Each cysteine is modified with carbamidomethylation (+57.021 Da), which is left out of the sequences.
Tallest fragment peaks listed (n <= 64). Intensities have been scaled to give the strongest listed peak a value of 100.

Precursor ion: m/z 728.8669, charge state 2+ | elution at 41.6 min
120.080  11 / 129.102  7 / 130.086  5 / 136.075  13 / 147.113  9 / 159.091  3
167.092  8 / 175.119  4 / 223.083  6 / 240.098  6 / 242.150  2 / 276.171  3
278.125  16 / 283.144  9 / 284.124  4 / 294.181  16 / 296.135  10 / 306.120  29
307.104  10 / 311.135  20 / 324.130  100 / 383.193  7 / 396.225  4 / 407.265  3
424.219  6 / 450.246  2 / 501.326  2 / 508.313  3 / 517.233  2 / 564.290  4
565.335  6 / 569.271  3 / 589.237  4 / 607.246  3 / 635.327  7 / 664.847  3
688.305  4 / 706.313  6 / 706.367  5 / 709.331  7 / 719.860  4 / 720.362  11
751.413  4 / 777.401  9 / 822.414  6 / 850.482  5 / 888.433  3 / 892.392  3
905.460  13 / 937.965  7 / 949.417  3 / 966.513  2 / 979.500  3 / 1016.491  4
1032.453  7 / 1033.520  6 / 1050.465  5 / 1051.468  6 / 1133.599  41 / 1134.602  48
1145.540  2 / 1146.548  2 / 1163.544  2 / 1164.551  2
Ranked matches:
* [-17.0265]-QQALQQAAANFQR, probability 99%
Modified residues: cyclisation to pyroglutamate on the N-terminus; Theoretical neutral mass: 1455.7219 Da; Precursor error: -1.8 ppm; Intensity explained: 24%; Cleavages seen: 10 of 12; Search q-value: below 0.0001; Order not fixed by the main ion series: Q1-Q2, F11-Q12
What each peak is: 175.119 -> y1, 450.246 -> y3, 564.290 -> y4, 635.327 -> y5, 706.367 -> y6, 777.401 -> y7, 905.460 -> y8, 1033.520 -> y9, 240.098 -> b2, 311.135 -> b3, 424.219 -> b4, 822.414 -> b8, 888.433 -> y8-NH3, 1016.491 -> y9-NH3, 283.144 -> a3, 396.225 -> a4, 719.860 -> prec-H2O^2, 720.362 -> prec-NH3^2, 120.080 -> immonium F

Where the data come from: Organism(s): Prevotella intermedia ATCC 25611 = DSM 20706. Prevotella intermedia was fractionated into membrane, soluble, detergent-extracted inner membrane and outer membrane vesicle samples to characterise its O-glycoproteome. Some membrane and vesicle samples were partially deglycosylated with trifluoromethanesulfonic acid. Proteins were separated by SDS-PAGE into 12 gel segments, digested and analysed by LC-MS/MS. The sample: strain: ATCC 25611. Digestion: trypsin. The instrument used was Orbitrap Fusion Lumos.